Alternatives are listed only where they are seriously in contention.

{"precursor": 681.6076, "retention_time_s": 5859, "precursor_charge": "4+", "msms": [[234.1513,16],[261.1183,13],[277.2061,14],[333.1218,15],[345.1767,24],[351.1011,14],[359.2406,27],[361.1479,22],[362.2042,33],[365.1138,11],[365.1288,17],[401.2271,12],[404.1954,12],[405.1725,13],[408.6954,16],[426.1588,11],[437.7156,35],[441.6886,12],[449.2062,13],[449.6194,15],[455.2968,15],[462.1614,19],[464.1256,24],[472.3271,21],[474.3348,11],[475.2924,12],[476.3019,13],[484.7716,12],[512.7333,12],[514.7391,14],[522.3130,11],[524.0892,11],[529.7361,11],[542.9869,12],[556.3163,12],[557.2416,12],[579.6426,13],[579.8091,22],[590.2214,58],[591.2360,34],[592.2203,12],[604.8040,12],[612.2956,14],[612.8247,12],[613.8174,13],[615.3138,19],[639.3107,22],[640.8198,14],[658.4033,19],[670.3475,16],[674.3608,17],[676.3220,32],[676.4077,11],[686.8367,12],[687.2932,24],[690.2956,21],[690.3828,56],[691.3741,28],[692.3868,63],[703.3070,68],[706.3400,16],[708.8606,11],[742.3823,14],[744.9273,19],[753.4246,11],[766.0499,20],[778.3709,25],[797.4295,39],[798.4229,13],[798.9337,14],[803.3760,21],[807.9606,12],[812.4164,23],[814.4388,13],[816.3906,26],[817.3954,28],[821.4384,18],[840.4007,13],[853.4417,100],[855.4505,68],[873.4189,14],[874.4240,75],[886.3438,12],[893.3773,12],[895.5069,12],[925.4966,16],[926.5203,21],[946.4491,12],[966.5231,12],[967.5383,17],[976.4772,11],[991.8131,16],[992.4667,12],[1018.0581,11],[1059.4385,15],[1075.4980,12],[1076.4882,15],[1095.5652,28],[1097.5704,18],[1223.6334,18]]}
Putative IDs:
#1 LIC[Propionamide]C[Propionamide]DILDVLDKHLIPAANTGESK (confidence 90%)
Elemental formula: C118H199N31O38S2 | Precursor mass error: -0.8 ppm | Bond coverage: 8 of 23 | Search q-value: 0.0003 | Organism: Homo sapiens | Neutral mass: 2722.401 Da
Ions assigned: y7 (706.3400), y9 (874.4240), y9(2+) (437.7156), y15(2+) (797.4295), b3 (401.2271), b5 (690.2956), b6 (803.3760), b13(2+) (812.4164), b14(3+) (579.6426), b15(2+) (925.4966), y3-H2O (345.1767), y13-H2O(2+) (674.3608)
Likely also present: NM[Oxidation]AEQIIQEIYSQIQSK, 3+, precursor 680.34. Ions: b3 (333.1218), y3 (362.2042), b4 (462.1614), b5 (590.2214), b6 (703.3070), b7 (816.3906), y7 (853.4417), y8 (966.5231), y9 (1095.5652), y10 (1223.6334)

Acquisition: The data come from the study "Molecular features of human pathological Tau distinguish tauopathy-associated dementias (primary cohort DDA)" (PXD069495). Sample source (organism): Homo sapiens. The peptides result from digestion with trypsin. Instrument: timsTOF Pro.